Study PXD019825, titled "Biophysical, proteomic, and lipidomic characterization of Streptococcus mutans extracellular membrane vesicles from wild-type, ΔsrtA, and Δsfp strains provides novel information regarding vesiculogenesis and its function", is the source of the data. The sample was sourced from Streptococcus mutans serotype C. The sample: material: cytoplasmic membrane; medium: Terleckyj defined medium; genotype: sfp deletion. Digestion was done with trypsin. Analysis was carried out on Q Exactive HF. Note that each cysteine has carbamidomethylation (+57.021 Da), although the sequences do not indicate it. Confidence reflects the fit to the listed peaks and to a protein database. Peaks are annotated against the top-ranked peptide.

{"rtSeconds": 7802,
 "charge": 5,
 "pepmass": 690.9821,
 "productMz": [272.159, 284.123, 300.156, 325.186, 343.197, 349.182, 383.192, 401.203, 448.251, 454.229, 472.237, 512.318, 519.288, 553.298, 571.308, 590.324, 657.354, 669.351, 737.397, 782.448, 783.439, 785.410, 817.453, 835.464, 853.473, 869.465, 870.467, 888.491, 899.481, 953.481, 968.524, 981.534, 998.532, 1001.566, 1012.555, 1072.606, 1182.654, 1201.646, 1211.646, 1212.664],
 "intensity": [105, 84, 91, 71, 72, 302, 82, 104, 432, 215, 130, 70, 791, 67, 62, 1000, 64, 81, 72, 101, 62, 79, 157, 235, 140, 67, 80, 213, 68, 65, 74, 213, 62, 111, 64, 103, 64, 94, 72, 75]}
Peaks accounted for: [(349.182, "y3"), (448.251, "y4"), (519.288, "y5"), (590.324, "y6"), (817.453, "y8"), (888.491, "y9"), (1001.566, "y10"), (1072.606, "y11"), (1201.646, "y12"), (737.397, "y15++"), (835.464, "y17++"), (899.481, "y18++"), (300.156, "b3"), (401.203, "b4"), (472.237, "b5"), (571.308, "b6"), (870.467, "y9-H2O"), (383.192, "b4-H2O"), (454.229, "b5-H2O"), (553.298, "b6-H2O"), (272.159, "a3"), (325.186, "int. QPV"), (343.197, "int. TAVA")]
Candidate: GIETAVATAVDELKAIAQPVSGKEAIAQVAAVSSR [90%]
Modifications: none
Precursor error: +0.3 ppm
Backbone bonds with an ion: 16 of 34
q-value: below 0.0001
Protein's organism: Streptococcus mutans